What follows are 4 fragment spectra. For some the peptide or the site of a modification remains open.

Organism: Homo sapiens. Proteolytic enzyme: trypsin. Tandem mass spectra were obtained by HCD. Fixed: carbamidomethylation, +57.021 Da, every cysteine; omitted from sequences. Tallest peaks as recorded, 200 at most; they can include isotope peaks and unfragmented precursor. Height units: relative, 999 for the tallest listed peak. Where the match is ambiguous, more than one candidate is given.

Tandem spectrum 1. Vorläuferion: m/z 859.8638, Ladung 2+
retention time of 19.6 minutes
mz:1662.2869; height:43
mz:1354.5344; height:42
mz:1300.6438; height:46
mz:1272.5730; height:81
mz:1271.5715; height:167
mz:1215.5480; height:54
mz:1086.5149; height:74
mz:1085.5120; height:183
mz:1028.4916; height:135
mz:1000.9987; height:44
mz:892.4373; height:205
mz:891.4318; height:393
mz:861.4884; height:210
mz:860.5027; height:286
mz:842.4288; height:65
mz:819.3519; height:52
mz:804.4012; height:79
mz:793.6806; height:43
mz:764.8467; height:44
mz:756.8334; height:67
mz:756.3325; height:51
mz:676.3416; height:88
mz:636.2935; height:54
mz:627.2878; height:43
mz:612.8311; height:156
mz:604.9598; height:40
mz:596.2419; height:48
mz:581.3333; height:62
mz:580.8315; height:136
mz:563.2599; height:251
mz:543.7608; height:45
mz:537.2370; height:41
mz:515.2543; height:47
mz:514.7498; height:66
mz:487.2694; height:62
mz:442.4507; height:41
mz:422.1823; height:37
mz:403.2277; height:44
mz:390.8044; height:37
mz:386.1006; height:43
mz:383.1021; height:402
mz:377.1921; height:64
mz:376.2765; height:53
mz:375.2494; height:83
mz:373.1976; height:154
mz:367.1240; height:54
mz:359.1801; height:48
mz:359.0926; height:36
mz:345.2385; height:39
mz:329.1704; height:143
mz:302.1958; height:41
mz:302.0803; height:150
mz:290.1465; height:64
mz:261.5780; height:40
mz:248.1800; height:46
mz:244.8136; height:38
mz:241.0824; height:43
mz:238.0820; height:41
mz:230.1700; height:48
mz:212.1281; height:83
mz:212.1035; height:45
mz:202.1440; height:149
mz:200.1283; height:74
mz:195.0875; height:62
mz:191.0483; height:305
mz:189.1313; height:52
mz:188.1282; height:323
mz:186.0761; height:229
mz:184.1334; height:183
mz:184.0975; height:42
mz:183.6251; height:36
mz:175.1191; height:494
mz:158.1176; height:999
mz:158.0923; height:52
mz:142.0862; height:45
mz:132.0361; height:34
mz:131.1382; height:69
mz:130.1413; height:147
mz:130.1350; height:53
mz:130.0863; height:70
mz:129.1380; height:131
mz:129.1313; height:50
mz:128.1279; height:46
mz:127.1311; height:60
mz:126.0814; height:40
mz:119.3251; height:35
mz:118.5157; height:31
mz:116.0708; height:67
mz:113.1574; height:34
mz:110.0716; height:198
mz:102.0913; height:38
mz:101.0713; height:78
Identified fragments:
175.1191	y_1
290.1465	y_2
403.2277	y_3
563.2599	y_4
676.3416	y_5
804.4012	y_6
891.4318	y_7
1028.4916	y_8
514.7498	y_8++
1085.5120	y_9
1271.5715	y_11
636.2935	y_11++
764.8467	y_13++
191.0483	b_1
158.0923	y_1-NH3
627.2878	y_11-H2O++
756.3325	y_13-NH3++
302.0803	b_2-NH3
101.0713	immonium Q
110.0716	immonium H
515.2543	y_8++ iso1
756.8334	y_13-NH3++ iso1
892.4373	y_7 iso1
1086.5149	y_9 iso1
1272.5730	y_11 iso1
Interpretation: [Carbamyl]-M[Oxidation]QEGEGHSQLCLDR (confidence 0.99)
Error: -1.0 ppm
Bond coverage: 11 of 13
Species: Homo sapiens
Stretches of unproven order: Q2-E3, G4-E5

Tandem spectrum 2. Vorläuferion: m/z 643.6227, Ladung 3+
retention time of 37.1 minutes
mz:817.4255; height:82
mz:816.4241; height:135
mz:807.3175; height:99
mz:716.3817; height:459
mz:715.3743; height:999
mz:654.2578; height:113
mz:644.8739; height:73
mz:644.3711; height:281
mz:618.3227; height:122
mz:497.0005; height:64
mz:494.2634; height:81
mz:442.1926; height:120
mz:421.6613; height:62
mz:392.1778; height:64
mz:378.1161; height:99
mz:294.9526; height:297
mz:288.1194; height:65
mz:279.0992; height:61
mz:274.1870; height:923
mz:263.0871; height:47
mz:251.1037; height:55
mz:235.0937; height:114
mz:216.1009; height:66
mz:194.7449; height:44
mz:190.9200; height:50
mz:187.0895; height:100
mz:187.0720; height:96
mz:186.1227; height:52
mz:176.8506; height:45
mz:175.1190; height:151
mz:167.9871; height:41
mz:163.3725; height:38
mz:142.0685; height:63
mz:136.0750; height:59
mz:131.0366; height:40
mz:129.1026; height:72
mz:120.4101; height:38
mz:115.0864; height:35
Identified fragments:
175.1190	y_1
274.1870	y_2
618.3227	y_5
715.3743	y_6
816.4241	y_7
263.0871	b_2
378.1161	b_3
654.2578	b_5
235.0937	a_2
187.0720	GE internal
251.1037	DY-CO internal
279.0992	DY internal
288.1194	GET internal
442.1926	PQTD internal
136.0750	immonium Y
716.3817	y_6 iso1
817.4255	y_7 iso1
Interpretation: MMDYLQGSGETPQTDVR at M+1 (confidence 0.90)
Bond coverage: 8 of 16
Species: Homo sapiens
Stretches of unproven order: Y4-L5, Q6-E10, Q13-D15

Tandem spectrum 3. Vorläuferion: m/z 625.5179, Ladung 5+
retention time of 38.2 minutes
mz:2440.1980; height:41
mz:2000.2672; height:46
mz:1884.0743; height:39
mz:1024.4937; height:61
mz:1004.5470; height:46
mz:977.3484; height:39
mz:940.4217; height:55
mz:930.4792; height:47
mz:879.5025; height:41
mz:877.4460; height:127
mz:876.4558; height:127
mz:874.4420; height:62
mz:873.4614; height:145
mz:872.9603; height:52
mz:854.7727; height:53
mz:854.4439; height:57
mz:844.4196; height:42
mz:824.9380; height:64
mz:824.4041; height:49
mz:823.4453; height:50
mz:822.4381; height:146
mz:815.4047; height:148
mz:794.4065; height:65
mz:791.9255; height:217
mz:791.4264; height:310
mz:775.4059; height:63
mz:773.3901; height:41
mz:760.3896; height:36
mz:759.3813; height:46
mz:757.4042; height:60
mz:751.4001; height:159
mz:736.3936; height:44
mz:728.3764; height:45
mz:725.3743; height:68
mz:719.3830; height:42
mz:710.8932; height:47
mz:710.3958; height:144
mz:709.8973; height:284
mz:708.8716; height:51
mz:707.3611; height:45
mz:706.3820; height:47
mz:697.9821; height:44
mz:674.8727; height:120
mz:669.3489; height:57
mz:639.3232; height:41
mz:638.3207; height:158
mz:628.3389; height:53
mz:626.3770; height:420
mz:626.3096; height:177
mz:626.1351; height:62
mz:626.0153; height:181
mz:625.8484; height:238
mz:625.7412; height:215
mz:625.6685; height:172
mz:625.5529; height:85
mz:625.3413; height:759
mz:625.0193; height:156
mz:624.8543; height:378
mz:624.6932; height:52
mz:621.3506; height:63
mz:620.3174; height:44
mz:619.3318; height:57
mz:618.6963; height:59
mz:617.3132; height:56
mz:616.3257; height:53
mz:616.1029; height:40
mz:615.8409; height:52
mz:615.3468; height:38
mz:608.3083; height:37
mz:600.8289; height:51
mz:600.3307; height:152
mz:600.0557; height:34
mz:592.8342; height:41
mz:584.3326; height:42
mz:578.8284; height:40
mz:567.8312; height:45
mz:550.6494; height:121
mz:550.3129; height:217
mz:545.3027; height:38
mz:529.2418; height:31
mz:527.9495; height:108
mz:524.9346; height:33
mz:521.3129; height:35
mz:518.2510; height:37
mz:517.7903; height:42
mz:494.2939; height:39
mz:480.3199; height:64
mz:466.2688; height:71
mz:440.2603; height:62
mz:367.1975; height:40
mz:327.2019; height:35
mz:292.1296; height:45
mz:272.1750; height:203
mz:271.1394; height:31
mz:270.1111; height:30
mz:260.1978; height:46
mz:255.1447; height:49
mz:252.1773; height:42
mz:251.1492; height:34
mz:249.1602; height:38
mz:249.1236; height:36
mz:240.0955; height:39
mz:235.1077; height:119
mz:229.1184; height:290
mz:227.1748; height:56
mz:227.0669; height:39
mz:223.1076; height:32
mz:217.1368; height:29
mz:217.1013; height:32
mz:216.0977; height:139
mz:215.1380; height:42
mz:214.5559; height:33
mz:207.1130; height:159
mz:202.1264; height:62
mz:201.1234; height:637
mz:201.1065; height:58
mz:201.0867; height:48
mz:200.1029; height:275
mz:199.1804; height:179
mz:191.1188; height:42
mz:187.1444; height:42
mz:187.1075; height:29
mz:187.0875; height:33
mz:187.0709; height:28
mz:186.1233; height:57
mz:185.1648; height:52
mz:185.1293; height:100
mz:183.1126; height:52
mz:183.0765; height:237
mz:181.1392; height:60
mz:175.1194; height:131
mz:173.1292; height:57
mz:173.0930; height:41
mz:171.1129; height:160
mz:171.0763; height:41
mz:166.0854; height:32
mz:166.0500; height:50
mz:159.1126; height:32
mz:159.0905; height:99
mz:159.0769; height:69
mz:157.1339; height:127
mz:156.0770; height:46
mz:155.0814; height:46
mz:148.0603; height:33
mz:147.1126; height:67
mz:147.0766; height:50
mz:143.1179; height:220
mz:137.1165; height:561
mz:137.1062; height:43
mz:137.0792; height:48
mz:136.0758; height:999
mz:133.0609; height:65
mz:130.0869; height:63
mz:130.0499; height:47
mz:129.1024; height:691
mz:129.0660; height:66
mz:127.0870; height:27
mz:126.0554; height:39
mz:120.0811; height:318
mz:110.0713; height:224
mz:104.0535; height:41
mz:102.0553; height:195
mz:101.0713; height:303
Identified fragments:
175.1194	y_1
272.1750	y_2
628.3389	y_5
775.4059	y_6
876.4558	y_7
1004.5470	y_8
709.8973	y_12++
791.4264	y_13++
527.9495	y_13+++
872.9603	y_14++
620.3174	y_15+++
854.4439	y_22+++
200.1029	b_2
271.1394	b_3
255.1447	y_2-NH3
757.4042	y_6-H2O
183.0765	b_2-NH3
101.0713	immonium Q
102.0553	immonium E
120.0811	immonium F
136.0758	immonium Y
137.0792	immonium Y iso1
201.1065	b_2 iso1
710.3958	y_12++ iso1
710.8932	y_12++ iso2
791.9255	y_13++ iso1
854.7727	y_22+++ iso1
873.4614	y_14++ iso1
Interpretation: AQAYQTGKDISTNYYASQKKTFEINPR at M+1 (confidence 0.80); alternatively AQAYQTGKDISTN[Deamidated]YYASQKKTFEINPR (confidence 0.05)
Species: Homo sapiens

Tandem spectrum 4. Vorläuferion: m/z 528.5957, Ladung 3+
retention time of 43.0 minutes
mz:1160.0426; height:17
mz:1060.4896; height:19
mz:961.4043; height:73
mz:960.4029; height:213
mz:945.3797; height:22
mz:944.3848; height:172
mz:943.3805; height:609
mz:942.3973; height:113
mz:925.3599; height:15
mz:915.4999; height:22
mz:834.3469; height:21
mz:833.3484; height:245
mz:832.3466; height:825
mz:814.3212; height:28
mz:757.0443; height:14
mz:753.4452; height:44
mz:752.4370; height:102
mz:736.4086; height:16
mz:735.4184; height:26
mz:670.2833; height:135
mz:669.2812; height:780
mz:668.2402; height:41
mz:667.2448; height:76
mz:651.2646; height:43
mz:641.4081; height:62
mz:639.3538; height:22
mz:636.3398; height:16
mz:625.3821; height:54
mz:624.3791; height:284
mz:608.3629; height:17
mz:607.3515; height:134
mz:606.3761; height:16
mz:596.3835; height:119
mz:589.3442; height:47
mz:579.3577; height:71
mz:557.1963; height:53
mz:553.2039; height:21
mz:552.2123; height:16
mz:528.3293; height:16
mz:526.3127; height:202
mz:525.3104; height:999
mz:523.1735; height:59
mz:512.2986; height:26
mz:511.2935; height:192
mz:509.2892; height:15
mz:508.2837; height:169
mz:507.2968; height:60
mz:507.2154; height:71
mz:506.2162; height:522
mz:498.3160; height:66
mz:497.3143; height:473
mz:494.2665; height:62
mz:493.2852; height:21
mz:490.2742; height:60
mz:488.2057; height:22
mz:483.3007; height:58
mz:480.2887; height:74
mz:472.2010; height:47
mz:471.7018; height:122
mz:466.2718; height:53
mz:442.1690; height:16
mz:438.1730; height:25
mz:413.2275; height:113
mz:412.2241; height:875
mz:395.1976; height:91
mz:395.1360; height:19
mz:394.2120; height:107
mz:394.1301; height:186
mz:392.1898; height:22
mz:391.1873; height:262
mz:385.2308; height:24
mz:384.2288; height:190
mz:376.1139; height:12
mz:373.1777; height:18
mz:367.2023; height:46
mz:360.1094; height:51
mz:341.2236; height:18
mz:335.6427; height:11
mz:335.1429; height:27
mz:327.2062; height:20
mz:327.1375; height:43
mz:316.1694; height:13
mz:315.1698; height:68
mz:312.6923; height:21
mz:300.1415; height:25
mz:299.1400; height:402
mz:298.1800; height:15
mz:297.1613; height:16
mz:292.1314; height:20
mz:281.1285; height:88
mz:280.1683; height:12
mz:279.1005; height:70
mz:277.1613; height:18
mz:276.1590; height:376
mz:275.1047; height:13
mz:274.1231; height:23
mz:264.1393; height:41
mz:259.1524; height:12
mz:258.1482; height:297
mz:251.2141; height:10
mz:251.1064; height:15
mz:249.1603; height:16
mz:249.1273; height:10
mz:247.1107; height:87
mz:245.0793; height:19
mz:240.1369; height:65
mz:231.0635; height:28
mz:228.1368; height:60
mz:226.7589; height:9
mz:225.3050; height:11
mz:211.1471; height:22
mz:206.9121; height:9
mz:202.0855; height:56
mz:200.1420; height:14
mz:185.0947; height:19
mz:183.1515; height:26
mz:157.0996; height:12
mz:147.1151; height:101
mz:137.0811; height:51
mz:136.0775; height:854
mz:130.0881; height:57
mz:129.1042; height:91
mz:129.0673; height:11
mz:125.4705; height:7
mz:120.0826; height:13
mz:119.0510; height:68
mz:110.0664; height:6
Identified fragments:
147.1151	y_1
276.1590	y_2
391.1873	y_3
506.2162	y_4
669.2812	y_5
335.1429	y_5++
832.3466	y_6
960.4029	y_7
211.1471	b_2
298.1800	b_3
412.2241	b_4
525.3104	b_5
624.3791	b_6
752.4370	b_7
915.4999	b_8
129.1042	y_1-H2O
130.0881	y_1-NH3
258.1482	y_2-H2O
373.1777	y_3-H2O
488.2057	y_4-H2O
651.2646	y_5-H2O
942.3973	y_7-H2O
943.3805	y_7-NH3
471.7018	y_7-H2O++
280.1683	b_3-H2O
394.2120	b_4-H2O
395.1976	b_4-NH3
507.2968	b_5-H2O
508.2837	b_5-NH3
607.3515	b_6-NH3
735.4184	b_7-NH3
183.1515	a_2
384.2288	a_4
497.3143	a_5
596.3835	a_6
157.0996	PS-CO internal
185.0947	PS internal
200.1420	NL-CO internal
202.0855	SN internal
228.1368	NL internal
231.0635	DD internal
245.0793	DE internal
251.1064	YD-CO internal
264.1393	QY-CO internal
279.1005	YD internal
281.1285	PSN-H2O internal
292.1314	QY internal
297.1613	SNL-H2O internal
299.1400	PSN internal
315.1698	SNL internal
327.1375	YY internal
327.2062	NLV internal
341.2236	LVQ internal
360.1094	DDE internal
394.1301	YDD internal
442.1690	YYD internal
511.2935	PSNLV internal
523.1735	YDDE internal
557.1963	YYDD internal
639.3538	PSNLVQ internal
136.0775	immonium Y
137.0811	immonium Y iso1
259.1524	y_2-H2O iso1
277.1613	y_2 iso1
300.1415	PSN internal iso1
335.6427	y_5++ iso1
385.2308	a_4 iso1
392.1898	y_3 iso1
395.1360	YDD internal iso1
413.2275	b_4 iso1
472.2010	y_7-H2O++ iso1
498.3160	a_5 iso1
507.2154	y_4 iso1
509.2892	b_5-NH3 iso1
512.2986	PSNLV internal iso1
526.3127	b_5 iso1
625.3821	b_6 iso1
670.2833	y_5 iso1
753.4452	b_7 iso1
833.3484	y_6 iso1
834.3469	y_6 iso2
944.3848	y_7-NH3 iso1
945.3797	y_7-NH3 iso2
961.4043	y_7 iso1
Interpretation: LPSNLVQYYDDEK (confidence 0.99)
Error: +8.7 ppm
Bond coverage: 11 of 12
Species: Homo sapiens
Stretches of unproven order: L1-P2